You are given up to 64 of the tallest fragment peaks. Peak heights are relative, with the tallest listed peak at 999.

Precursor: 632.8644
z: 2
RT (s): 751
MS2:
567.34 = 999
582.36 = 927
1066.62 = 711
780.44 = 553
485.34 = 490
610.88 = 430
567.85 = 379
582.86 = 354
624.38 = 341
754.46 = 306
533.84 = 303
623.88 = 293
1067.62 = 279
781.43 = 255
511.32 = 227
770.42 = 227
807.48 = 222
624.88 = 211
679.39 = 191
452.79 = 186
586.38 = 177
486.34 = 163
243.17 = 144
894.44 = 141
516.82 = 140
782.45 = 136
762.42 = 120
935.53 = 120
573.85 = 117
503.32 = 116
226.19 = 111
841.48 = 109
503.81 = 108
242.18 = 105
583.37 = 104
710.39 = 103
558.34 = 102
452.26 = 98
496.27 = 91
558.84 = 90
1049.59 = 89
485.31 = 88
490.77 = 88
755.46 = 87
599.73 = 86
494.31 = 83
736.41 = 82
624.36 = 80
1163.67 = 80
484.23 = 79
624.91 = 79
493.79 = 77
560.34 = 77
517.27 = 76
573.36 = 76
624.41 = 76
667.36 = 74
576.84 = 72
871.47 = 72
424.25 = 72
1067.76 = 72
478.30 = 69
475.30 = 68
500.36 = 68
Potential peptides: {"TPPKSPATPKQL": 0.99}
PTMs: none
Share of listed intensity explained: 58%
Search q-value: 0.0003
Protein: Microtubule-associated protein 2 (MAP2, P11137)
Protein positions: 1649-1660
Peptide ends: one end was not made by the enzyme
Peak annotations: {"b11++": 567.34, "y11++": 582.36, "y10": 1066.62, "b8": 780.44, "y4": 485.34, "y7": 754.46, "y10++": 533.84, "parent-H2O++": 623.88, "y10 13C": 1067.62, "b8 13C": 781.43, "b5": 511.32, "b7": 679.39, "y5": 586.38, "y4 13C": 486.34, "y2-NH3": 243.17, "b8-H2O": 762.42, "b10++": 503.32, "y8": 841.48, "y2-H2O": 242.18, "y10-NH3": 1049.59, "y7 13C": 755.46, "b5-NH3": 494.31, "y7-H2O": 736.41, "y11": 1163.67, "y11-H2O++": 573.36, "b4": 424.25}

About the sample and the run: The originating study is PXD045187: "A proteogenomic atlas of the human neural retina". Material from Homo sapiens was analysed. Sample conditions: material: neural retina; clinical group: healthy (no visual impairment). Proteins were proteolysed with chymotrypsin. Analysis was carried out on timsTOF Pro 2. Expect fragment mass errors of up to 0.5 m/z.